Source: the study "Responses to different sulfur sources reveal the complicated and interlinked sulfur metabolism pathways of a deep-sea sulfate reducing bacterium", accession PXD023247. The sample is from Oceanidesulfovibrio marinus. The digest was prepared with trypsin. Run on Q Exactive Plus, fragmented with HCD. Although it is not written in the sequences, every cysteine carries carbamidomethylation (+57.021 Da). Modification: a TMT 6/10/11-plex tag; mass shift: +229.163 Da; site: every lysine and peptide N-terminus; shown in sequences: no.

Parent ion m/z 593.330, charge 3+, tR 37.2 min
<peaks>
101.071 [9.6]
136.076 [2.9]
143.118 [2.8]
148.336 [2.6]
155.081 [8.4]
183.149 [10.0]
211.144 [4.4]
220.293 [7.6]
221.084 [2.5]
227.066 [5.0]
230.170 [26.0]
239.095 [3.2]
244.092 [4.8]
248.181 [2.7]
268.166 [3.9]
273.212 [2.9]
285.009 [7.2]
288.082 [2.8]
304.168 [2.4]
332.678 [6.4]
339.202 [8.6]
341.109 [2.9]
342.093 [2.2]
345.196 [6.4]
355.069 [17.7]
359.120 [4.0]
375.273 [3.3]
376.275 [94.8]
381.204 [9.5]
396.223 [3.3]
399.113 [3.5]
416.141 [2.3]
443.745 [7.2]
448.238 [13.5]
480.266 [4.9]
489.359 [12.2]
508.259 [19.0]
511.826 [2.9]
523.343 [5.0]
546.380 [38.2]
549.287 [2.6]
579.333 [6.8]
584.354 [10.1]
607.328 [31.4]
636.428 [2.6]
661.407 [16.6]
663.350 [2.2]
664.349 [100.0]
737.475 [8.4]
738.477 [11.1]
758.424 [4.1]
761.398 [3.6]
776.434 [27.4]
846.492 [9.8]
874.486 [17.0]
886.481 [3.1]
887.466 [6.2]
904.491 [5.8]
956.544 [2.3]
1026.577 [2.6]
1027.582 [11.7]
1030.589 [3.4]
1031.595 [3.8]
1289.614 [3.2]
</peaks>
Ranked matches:
#1 DYVGPLQDDGIK | 0.99
PTMs: only the fixed ones; Matched intensity: 75%; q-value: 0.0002; From protein: Pyridoxine 5'-phosphate synthase (pdxJ, A0A6P1ZJU8); Residues whose order the peaks leave open: none
What each peak is: y(1) 376.275 | y(2) 489.359 | y(3) 546.380 | y(4) 661.407 | y(5) 776.434 | y(6) 904.491 | b(1) 345.196 | b(2) 508.259 | b(3) 607.328 | b(4) 664.349 | b(5) 761.398 | b(6) 874.486 | b(10) 1289.614 | y(5)-H2O 758.424 | y(6)-H2O 886.481 | y(6)-NH3 887.466 | y(6)-H2O 2+ 443.745 | a(2) 480.266 | a(3) 579.333 | a(6) 846.492 | int GP 155.081 | int PL-CO 183.149 | int PL 211.144 | int QD 244.092 | int GPL 268.166 | int DDG 288.082 | int PLQ 339.202 | int QDD 359.120 | int GPLQ 396.223 | int QDDG 416.141 | Imm-Q 101.071 | Imm-Y 136.076 | intact tag 230.170